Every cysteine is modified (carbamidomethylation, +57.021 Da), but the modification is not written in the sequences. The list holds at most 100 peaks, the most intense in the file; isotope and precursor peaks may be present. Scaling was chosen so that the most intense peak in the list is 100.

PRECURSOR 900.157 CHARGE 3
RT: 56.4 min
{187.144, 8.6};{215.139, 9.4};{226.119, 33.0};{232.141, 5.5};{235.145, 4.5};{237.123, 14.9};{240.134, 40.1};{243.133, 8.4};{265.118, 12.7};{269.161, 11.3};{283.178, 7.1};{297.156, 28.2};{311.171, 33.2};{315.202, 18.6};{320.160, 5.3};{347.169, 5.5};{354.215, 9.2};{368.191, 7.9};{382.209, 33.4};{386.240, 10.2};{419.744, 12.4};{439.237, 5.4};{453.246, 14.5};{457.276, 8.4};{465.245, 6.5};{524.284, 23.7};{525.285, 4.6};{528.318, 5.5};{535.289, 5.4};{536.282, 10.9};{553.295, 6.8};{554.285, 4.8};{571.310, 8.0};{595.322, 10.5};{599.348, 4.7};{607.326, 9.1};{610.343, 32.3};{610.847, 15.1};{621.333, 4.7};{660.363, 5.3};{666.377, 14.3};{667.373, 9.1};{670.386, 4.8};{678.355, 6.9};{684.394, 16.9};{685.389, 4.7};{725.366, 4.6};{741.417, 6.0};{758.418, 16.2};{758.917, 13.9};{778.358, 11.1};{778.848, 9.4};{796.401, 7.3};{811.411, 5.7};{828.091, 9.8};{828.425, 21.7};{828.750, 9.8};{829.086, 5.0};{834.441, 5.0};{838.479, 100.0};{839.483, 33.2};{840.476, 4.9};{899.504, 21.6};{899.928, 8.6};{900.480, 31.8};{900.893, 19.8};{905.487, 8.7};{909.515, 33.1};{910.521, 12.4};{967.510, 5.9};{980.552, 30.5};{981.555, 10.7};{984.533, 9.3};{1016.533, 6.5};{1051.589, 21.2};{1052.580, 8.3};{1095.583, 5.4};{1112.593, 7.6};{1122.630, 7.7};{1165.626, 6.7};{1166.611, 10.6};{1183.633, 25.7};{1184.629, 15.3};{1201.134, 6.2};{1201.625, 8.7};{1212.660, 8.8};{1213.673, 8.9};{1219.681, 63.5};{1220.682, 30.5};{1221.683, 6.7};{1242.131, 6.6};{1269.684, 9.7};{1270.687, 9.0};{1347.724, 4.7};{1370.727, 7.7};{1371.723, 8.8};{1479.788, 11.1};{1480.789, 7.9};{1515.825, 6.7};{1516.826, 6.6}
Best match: ELITNIGSGVGAAPAGAPAAAAPAAAAAAPAK
How sure: 99%
PTMs: none | Backbone bonds with an ion: 20 of 31 | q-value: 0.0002 | Organism: Psylliodes chrysocephalus | Neutral mass: 2697.449 Da | Residues the ladder does not order: E1-L2, I3-N5, S8-V10, G11-A12, P14-A15, G16-A17, P23-A24, P30-K32
Ion assignments: a2 = 215.139 | int PAG = 226.119 | int AAP = 240.134 | b2 = 243.133 | int GAAP = 297.156 | int AAPA = 311.171 | y3 = 315.202 | int PAAAA = 382.209 | y4 = 386.240 | y10^2+ = 419.744 | int PAAAAA = 453.246 | y5 = 457.276 | int PAGAPA = 465.245 | y6 = 528.318 | b5-H2O = 553.295 | b5-NH3 = 554.285 | b5 = 571.310 | y7 = 599.348 | y15^2+ = 610.343 | y15^2+ iso1 = 610.847 | b6-H2O = 666.377 | y8 = 670.386 | b6 = 684.394 | b7 = 741.417 | y19^2+ = 758.418 | y19^2+ iso1 = 758.917 | b8-NH3 = 811.411 | y10 = 838.479 | y10 iso1 = 839.483 | y11 = 909.515 | y11 iso1 = 910.521 | b10-NH3 = 967.510 | y12 = 980.552 | y12 iso1 = 981.555 | b10 = 984.533 | y13 = 1051.589 | b12-NH3 = 1095.583 | b12 = 1112.593 | y14 = 1122.630 | b13-H2O = 1165.626 | b13-NH3 = 1166.611 | b13 = 1183.633 | b13 iso1 = 1184.629 | y15 = 1219.681 | y15 iso1 = 1220.682 | y15 iso2 = 1221.683 | y17 = 1347.724 | b17 = 1479.788 | b17 iso1 = 1480.789 | y19 = 1515.825 | y19 iso1 = 1516.826

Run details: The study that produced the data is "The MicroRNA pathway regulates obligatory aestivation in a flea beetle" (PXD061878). The sample was sourced from Psylliodes chrysocephalus. The sample: material: whole body, adult females (pool of 4). The protein sample was treated with trypsin for digestion. MS2 spectra: HCD, acquired on Q Exactive.